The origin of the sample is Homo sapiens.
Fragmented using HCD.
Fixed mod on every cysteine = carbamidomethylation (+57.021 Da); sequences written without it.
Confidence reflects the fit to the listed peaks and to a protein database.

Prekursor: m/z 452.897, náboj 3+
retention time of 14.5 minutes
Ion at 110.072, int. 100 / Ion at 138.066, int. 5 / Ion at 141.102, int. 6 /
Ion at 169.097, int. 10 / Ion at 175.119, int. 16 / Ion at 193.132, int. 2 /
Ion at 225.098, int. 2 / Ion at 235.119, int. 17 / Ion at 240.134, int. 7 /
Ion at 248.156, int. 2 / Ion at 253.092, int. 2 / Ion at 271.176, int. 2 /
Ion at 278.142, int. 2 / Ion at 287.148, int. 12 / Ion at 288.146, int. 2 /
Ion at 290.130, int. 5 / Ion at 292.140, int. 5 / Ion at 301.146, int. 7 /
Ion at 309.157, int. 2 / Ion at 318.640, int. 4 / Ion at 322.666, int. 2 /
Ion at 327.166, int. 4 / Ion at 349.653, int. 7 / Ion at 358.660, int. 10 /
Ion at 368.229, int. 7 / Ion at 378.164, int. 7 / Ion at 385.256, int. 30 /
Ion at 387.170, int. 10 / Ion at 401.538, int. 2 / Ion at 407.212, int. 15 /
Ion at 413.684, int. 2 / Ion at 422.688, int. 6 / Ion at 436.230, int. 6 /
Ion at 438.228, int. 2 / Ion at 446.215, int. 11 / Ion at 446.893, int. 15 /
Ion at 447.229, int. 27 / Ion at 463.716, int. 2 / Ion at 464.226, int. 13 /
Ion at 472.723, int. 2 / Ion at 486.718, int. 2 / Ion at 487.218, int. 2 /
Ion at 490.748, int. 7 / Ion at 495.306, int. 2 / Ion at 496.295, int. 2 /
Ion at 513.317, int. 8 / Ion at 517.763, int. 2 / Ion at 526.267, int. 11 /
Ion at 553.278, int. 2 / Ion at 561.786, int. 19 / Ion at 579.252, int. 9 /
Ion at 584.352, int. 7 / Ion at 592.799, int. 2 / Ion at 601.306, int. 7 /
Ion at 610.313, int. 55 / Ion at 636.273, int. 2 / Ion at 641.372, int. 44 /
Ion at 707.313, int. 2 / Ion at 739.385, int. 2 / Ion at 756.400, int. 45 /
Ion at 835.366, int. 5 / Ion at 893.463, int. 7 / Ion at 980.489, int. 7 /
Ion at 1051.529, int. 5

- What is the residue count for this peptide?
  13 residues long.

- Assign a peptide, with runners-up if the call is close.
  HPAASHDGAQPLR 99%

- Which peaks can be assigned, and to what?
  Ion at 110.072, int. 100 imm. H / Ion at 138.066, int. 5 unassigned / Ion at 141.102, int. 6 int(PA-CO) /
Ion at 169.097, int. 10 int(PA) / Ion at 175.119, int. 16 y1 / Ion at 193.132, int. 2 y3^2 /
Ion at 225.098, int. 2 int(SH) / Ion at 235.119, int. 17 b2 / Ion at 240.134, int. 7 int(PAA) /
Ion at 248.156, int. 2 unassigned / Ion at 253.092, int. 2 int(HD) / Ion at 271.176, int. 2 y2-NH3 /
Ion at 278.142, int. 2 unassigned / Ion at 287.148, int. 12 unassigned / Ion at 288.146, int. 2 b3-H2O /
Ion at 290.130, int. 5 unassigned / Ion at 292.140, int. 5 b6-H2O^2 / Ion at 301.146, int. 7 b6^2 /
Ion at 309.157, int. 2 unassigned / Ion at 318.640, int. 4 unassigned / Ion at 322.666, int. 2 unassigned /
Ion at 327.166, int. 4 int(PAAS) / Ion at 349.653, int. 7 b7-H2O^2 / Ion at 358.660, int. 10 b7^2 /
Ion at 368.229, int. 7 y3-NH3 / Ion at 378.164, int. 7 b8-H2O^2 / Ion at 385.256, int. 30 y3 /
Ion at 387.170, int. 10 b8^2 / Ion at 401.538, int. 2 unassigned / Ion at 407.212, int. 15 y12^3 /
Ion at 413.684, int. 2 b9-H2O^2 / Ion at 422.688, int. 6 b9^2 / Ion at 436.230, int. 6 a5 /
Ion at 438.228, int. 2 y8-H2O^2 / Ion at 446.215, int. 11 b5-H2O / Ion at 446.893, int. 15 p-H2O^3 /
Ion at 447.229, int. 27 y8^2 / Ion at 463.716, int. 2 unassigned / Ion at 464.226, int. 13 b5 /
Ion at 472.723, int. 2 unassigned / Ion at 486.718, int. 2 b10^2 / Ion at 487.218, int. 2 unassigned /
Ion at 490.748, int. 7 y9^2 / Ion at 495.306, int. 2 y4-H2O / Ion at 496.295, int. 2 unassigned /
Ion at 513.317, int. 8 y4 / Ion at 517.763, int. 2 unassigned / Ion at 526.267, int. 11 y10^2 /
Ion at 553.278, int. 2 y11-NH3^2 / Ion at 561.786, int. 19 y11^2 / Ion at 579.252, int. 9 int(PAASHD) /
Ion at 584.352, int. 7 y5 / Ion at 592.799, int. 2 unassigned / Ion at 601.306, int. 7 y12-H2O^2 /
Ion at 610.313, int. 55 y12^2 / Ion at 636.273, int. 2 unassigned / Ion at 641.372, int. 44 y6 /
Ion at 707.313, int. 2 unassigned / Ion at 739.385, int. 2 unassigned / Ion at 756.400, int. 45 y7 /
Ion at 835.366, int. 5 unassigned / Ion at 893.463, int. 7 y8 / Ion at 980.489, int. 7 y9 /
Ion at 1051.529, int. 5 y10